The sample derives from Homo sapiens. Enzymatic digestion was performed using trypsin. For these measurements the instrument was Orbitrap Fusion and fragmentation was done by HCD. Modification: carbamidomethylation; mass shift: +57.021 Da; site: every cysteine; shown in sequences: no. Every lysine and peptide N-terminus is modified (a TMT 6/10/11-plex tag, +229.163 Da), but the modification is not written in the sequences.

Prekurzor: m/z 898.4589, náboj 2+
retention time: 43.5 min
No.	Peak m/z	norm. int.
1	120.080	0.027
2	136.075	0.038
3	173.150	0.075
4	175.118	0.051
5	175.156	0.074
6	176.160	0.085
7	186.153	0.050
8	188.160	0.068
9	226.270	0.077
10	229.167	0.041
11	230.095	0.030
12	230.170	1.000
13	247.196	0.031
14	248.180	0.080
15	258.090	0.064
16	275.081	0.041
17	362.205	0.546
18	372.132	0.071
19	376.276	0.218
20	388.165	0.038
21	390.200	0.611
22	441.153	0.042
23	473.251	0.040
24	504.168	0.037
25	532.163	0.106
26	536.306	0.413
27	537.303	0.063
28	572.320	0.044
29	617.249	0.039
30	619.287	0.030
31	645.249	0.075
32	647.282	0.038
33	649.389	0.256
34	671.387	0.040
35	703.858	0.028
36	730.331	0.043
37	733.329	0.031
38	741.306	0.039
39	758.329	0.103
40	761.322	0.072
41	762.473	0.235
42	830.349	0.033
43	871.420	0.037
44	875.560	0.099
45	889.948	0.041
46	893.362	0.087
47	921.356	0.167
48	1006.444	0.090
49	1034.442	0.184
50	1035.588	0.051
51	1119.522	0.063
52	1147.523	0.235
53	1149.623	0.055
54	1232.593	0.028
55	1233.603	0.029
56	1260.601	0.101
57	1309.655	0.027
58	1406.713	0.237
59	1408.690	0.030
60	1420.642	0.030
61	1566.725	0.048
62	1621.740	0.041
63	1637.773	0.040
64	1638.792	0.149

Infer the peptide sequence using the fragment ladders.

For precursor m/z 898.4589 and charge 2+: neutral mass 1794.903 Da.

For the y series, read from the C-terminus and start from water plus a proton (19.018):
y1 376.276: +357.258 = K(+229.16)
y2 536.306: +160.030 = C(+57.02)
y3 649.389: +113.083 = L/I
y4 762.473: +113.084 = L/I
y5 875.560: +113.087 = L/I
y6 1035.588: +160.028 = C(+57.02)
y7 1149.623: +114.035 = N
y8 1309.655: +160.032 = C(+57.02)
y9 1406.713: +97.058 = P
Taking the last y ion from MH+ leaves 389.20 = C(+57.02) with the terminal +229.16

b series, N-terminal residue first, counted from a proton (1.007):
b1 390.200: +389.193 = C(+57.02) with the terminal +229.16
b3 647.282: +257.082 = maybe C(+57.02) + P, or E + Q; order not shown
b4 761.322: +114.040 = N
b5 921.356: +160.034 = C(+57.02)
b6 1034.442: +113.086 = L/I
b7 1147.523: +113.081 = L/I
b8 1260.601: +113.078 = L/I
b9 1420.642: +160.041 = C(+57.02)
From the last b ion up to MH+ less water: 357.26 = K(+229.16)

We match the spectrum to CPCNCLLICK, calculated mass 1794.902 Da. The steps do not tell L from I, so the letters chosen there are not shown by the ladders.

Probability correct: 0.99
Matched peaks: 376.276 is y(1); 536.306 is y(2); 649.389 is y(3); 762.473 is y(4); 875.560 is y(5); 1035.588 is y(6); 1149.623 is y(7); 1309.655 is y(8); 1406.713 is y(9); 703.858 is y(9)^2; 390.200 is b(1); 647.282 is b(3); 761.322 is b(4); 921.356 is b(5); 1034.442 is b(6); 1147.523 is b(7); 1260.601 is b(8); 1420.642 is b(9); 362.205 is a(1); 619.287 is a(3); 733.329 is a(4); 893.362 is a(5); 1006.444 is a(6); 1119.522 is a(7); 889.948 is precursor-NH3^2; 230.095 is internal PC-CO; 258.090 is internal PC; 275.081 is internal CN; 372.132 is internal PCN; 388.165 is internal NCL; 532.163 is internal PCNC; 645.249 is internal PCNCL; 758.329 is internal PCNCLL; 230.170 is intact tag